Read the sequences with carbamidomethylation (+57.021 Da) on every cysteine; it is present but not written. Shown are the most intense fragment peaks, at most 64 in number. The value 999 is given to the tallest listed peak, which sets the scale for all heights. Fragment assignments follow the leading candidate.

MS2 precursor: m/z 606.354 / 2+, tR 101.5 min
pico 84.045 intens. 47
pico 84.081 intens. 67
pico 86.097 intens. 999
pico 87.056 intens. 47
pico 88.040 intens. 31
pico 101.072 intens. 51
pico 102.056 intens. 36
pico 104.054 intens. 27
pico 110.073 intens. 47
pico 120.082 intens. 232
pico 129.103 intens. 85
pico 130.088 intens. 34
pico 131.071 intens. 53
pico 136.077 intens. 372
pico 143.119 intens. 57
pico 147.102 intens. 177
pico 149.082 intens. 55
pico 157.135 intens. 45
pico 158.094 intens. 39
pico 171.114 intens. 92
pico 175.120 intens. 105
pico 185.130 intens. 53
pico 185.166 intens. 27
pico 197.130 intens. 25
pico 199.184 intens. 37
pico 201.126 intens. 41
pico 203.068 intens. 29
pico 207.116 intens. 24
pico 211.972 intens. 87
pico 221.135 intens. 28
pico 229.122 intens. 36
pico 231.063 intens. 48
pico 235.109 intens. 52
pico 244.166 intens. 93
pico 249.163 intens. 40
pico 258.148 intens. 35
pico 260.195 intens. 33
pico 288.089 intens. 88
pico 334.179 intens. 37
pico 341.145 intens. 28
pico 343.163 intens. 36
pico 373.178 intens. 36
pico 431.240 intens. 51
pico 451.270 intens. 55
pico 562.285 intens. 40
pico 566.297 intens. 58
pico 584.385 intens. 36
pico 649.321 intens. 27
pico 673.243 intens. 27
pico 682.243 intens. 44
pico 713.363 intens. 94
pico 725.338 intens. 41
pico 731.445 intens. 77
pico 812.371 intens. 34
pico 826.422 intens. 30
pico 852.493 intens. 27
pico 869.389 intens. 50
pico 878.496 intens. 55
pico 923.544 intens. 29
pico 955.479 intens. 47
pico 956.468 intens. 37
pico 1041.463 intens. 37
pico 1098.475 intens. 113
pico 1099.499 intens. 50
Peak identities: 244.166 y(2) +PK; 584.385 y(5) +VLQ; 731.445 y(6) +F; 878.496 y(7) +F; 171.114 b(2) +IG; 334.179 b(3) +Y; 129.103 y(1)-H2O; 130.088 y(1)-NH3; 431.240 y(7)-NH3 2+; 143.119 a(2); 84.045 imm(Q-NH3); 84.081 imm(K-NH3); 86.097 imm(L/I); 101.072 imm(Q); 120.082 imm(F); 136.077 imm(Y)
Best match: IGYFFVLQPK
Reliability: outside chance, 35%
Precursor neutral mass: 1210.693 Da

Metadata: Origin (species): Homo sapiens. Proteolysis: trypsin. Spectra were recorded on Q Exactive using HCD fragmentation.